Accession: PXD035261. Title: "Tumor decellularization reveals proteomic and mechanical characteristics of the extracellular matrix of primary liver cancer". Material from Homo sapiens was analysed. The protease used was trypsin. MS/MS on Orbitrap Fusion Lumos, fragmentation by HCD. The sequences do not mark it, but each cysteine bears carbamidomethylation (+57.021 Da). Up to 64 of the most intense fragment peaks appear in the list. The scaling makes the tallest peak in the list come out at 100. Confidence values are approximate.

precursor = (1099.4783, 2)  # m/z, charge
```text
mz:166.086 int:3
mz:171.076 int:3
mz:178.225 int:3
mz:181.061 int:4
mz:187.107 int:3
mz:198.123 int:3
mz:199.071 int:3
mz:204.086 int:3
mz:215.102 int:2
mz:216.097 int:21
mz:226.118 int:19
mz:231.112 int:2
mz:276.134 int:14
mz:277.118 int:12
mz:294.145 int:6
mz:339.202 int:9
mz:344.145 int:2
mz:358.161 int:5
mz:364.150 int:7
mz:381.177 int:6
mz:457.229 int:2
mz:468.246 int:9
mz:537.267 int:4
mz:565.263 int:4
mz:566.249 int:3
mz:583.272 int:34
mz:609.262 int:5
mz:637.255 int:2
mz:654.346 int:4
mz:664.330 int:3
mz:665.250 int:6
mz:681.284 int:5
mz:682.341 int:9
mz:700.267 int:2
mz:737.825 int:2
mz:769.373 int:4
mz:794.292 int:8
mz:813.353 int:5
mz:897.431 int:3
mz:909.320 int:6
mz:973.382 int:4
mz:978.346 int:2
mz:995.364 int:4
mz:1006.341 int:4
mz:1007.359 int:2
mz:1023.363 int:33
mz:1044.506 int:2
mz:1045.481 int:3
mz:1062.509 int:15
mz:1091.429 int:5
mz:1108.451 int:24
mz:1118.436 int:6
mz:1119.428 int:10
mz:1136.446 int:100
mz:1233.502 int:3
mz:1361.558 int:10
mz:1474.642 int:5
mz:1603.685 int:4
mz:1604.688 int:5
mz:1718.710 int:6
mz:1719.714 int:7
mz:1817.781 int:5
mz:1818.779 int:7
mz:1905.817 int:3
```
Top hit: YCGFHEDNIPQLEDVSQF, near certain, 99%
Mods: only the fixed ones; Theoretical neutral mass: 2196.9422 Da; Matched intensity: 86%; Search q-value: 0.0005; Measured neutral mass: 2196.942 Da
Peak assignments: y(1) (166.086), y(2) (294.145), y(3) (381.177), y(9) (1062.509), b(5) (665.250), b(6) (794.292), b(7) (909.320), b(8) (1023.363), b(9) (1136.446), b(10) (1233.502), b(11) (1361.558), b(11)++ (681.284), b(12) (1474.642), b(12)++ (737.825), b(13) (1603.685), b(14) (1718.710), b(15) (1817.781), y(2)-H2O (276.134), y(2)-NH3 (277.118), y(3)-NH3 (364.150), y(9)-H2O (1044.506), y(9)-NH3 (1045.481), b(8)-NH3 (1006.341), b(9)-H2O (1118.436), b(9)-NH3 (1119.428), a(5) (637.255), a(8) (995.364), a(9) (1108.451), int(VS) (187.107), int(PQ-CO) (198.123), int(DV) (215.102), int(SQ) (216.097), int(PQ) (226.118), int(IPQ) (339.202), int(EDV) (344.145), int(LED) (358.161), int(LEDV) (457.229), int(PQLE) (468.246), int(PQLED) (583.272), int(PQLEDV) (682.341), b(13) isotope (1604.688), b(14) isotope (1719.714), b(15) isotope (1818.779)